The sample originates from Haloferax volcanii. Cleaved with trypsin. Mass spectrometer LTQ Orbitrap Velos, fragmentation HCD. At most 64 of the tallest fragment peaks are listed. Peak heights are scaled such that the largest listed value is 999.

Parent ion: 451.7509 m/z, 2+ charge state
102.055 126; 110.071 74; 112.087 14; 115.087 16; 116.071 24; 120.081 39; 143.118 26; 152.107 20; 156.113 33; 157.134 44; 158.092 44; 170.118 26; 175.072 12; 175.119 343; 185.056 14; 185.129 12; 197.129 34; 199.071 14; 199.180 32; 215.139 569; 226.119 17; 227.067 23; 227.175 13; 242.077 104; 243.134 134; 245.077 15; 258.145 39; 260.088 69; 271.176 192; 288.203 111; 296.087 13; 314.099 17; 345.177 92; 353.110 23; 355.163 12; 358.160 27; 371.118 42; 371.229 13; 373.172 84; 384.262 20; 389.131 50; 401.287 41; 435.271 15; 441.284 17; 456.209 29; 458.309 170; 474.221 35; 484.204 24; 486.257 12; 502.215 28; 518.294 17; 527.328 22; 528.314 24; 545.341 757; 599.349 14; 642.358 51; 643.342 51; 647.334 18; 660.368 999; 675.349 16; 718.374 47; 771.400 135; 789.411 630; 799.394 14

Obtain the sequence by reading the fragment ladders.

The precursor appears at m/z 451.7509 with charge 2+; its neutral mass is 901.487 Da.

The y ladder begins at 19.018 (water plus a proton) and is read from the C-terminus:
y1 175.119: +156.101 = R
y2 288.203: +113.084 = L/I
y3 401.287: +113.084 = L/I
y4 458.309: +57.022 = G
y5 545.341: +87.032 = S
y6 660.368: +115.027 = D
y7 789.411: +129.043 = E
Remaining mass between the last y ion and MH+: 113.08 = L/I

From the N-terminus, the b series, with one proton (1.007) as its origin:
b2 243.134: +242.127 = possibly E + L/I, or K + N
b3 358.160: +115.026 = D
b5 502.215: +144.055 = possibly G + S
From the final b ion to the whole peptide (MH+ minus water): 382.27 = a stretch of undetermined residues

The peptide matched here is LEDSGIIR; its mass is calculated as 901.487 Da. The masses do not tell L from I, so that choice is not read from the ladders.

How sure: confident
Peaks accounted for: 102.055 immonium E, 112.087 immonium R-17, 158.092 y1-17, 175.119 y1, 199.180 internal II-28, 215.139 a2, 227.067 internal ED-18, 227.175 internal II, 242.077 internal DSG-18, 243.134 b2, 245.077 internal ED, 258.145 internal SGI, 260.088 internal DSG, 271.176 y2-17, 288.203 y2, 358.160 b3, 371.229 internal SGII, 373.172 internal DSGI, 384.262 y3-17, 389.131 internal EDSG, 401.287 y3, 441.284 y4-17, 458.309 y4, 474.221 a5, 484.204 b5-18, 502.215 b5, 527.328 y5-18, 528.314 y5-17, 545.341 y5, 642.358 y6-18, 643.342 y6-17, 660.368 y6, 771.400 y7-18, 789.411 y7